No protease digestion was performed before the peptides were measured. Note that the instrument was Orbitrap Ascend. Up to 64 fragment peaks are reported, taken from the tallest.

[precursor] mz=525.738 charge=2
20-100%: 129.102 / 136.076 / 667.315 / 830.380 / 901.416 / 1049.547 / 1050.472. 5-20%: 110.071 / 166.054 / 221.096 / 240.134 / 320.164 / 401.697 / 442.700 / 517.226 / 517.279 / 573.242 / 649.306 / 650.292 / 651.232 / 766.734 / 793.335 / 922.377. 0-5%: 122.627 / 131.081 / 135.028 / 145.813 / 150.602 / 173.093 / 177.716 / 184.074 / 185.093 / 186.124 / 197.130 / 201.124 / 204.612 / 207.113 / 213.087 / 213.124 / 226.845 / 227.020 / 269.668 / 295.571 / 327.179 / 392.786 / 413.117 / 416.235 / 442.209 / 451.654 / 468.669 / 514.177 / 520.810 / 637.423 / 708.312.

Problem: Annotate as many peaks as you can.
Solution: 110.071 -> immonium H | 136.076 -> immonium Y | 221.096 -> y2 | 240.134 -> b2-H2O | 442.209 -> b8-H2O^2 | 442.700 -> b8-NH3^2 | 517.226 -> parent-NH3^2 | 649.306 -> b6-H2O | 650.292 -> b6-NH3 | 667.315 -> b6 | 793.335 -> y7 | 830.380 -> b7 | 901.416 -> b8 | 922.377 -> y8 | 1050.472 -> parent

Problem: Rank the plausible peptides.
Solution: KETGNHYAM
Match confidence: 99%

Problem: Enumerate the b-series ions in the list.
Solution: b6, b7 and b8.

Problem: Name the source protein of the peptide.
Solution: cAMP-dependent protein kinase catalytic subunit alpha (PRKACA, P17612), residues 64 to 72.